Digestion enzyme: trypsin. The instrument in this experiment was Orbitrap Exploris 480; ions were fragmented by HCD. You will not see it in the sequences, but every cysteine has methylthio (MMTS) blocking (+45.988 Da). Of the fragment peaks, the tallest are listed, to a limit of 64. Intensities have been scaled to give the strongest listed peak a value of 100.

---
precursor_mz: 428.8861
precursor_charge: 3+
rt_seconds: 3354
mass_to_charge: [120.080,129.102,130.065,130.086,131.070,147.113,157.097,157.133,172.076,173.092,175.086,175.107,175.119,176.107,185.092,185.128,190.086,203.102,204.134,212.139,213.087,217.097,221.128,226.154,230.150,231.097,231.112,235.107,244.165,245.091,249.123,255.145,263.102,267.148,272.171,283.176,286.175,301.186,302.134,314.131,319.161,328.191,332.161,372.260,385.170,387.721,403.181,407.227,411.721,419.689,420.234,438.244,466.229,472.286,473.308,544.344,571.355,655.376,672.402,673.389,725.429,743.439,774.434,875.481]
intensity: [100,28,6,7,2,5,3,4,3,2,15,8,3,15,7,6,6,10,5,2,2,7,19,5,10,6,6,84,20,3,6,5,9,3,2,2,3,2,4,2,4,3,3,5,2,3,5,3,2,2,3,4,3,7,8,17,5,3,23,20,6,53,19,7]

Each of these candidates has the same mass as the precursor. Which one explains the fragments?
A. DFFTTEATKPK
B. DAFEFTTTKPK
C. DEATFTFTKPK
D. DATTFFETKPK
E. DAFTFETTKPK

A, i.e. DFFTTEATKPK.

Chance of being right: 99%
Fragment annotation: 147.113 = y1, 244.165 = y2, 372.260 = y3, 473.308 = y4, 544.344 = y5, 673.389 = y6, 774.434 = y7, 387.721 = y7++, 875.481 = y8, 438.244 = y8++, 263.102 = b2, 129.102 = y1-H2O, 130.086 = y1-NH3, 226.154 = y2-H2O, 655.376 = y6-H2O, 328.191 = y6-H2O++, 245.091 = b2-H2O, 235.107 = a2, 173.092 = int AT, 175.107 = int TT-CO, 185.092 = int TT-H2O, 203.102 = int TT, 212.139 = int TK-H2O, 213.087 = int TE-H2O, 221.128 = int FT-CO, 230.150 = int TK, 231.097 = int TE, 231.112 = int FT-H2O, 249.123 = int FT, 283.176 = int ATK-H2O, 301.186 = int ATK, 302.134 = int TEA, 403.181 = int TTEA, 120.080 = imm. F